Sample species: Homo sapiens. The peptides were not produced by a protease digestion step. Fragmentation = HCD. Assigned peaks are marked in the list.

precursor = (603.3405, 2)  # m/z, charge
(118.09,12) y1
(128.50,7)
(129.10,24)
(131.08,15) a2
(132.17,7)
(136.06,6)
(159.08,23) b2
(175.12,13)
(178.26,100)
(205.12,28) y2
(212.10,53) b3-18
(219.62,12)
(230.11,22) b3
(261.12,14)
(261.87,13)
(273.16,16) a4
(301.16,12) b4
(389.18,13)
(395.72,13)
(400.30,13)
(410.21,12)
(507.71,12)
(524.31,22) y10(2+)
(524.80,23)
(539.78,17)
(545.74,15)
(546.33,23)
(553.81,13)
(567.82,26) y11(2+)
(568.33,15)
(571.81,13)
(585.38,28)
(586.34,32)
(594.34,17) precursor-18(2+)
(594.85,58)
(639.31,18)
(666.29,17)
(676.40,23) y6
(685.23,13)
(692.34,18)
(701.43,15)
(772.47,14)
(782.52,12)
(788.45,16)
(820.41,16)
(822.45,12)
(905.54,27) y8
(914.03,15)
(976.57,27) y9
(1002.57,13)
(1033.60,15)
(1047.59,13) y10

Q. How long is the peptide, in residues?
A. It has 12 residues.

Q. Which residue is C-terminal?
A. Valine, i.e. V.

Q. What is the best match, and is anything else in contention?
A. ASAATKKITESV
Chance of being right: 0.99

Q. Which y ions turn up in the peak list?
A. y1, y2, y6, y8, y9, y10 and y11.

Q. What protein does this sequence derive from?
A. Synapse-associated protein 1 (SYAP1, Q96A49), residues 65 to 76.

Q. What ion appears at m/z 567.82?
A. The ion y11(2+) gives the peak at m/z 567.82; it corresponds to the last 11 residues (SAATKKITESV), charge 2+.